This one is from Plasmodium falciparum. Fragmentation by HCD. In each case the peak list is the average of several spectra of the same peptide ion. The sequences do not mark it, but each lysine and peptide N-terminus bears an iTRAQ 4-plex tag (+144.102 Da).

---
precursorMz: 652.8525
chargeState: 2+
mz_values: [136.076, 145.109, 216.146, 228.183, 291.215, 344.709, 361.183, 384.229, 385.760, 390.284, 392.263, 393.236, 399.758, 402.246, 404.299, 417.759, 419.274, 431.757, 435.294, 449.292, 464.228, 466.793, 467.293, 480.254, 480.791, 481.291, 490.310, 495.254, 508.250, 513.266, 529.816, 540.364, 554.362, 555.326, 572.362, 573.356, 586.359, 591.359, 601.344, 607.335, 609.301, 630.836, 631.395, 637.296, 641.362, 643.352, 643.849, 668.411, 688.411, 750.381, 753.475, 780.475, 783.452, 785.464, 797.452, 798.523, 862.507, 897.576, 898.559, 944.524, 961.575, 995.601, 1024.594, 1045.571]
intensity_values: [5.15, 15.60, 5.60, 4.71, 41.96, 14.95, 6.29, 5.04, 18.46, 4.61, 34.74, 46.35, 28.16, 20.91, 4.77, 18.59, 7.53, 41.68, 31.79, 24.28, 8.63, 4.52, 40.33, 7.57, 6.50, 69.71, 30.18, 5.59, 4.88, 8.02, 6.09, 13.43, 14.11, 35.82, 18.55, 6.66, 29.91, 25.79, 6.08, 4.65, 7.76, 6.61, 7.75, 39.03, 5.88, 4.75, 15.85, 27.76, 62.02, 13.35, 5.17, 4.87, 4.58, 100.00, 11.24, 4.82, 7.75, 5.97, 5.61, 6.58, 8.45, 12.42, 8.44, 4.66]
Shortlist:
1. DTFELYTK (0.99)
Mods: only the fixed ones
Molecular formula: C55[13C]6H93N11[15N]2O18
Calculated mass: 1303.6904 Da
Explained intensity: 25%
Fragment annotation: 136.076: imm(Y), 145.109: tag ion, 291.215: y1, 361.183: b2, 392.263: y2, 480.254: a3, 508.250: b3, 555.326: y3, 609.301: a4, 637.296: b4, 643.849: p-H2O++, 668.411: y4, 750.381: b5, 797.452: y5, 944.524: y6, 1045.571: y7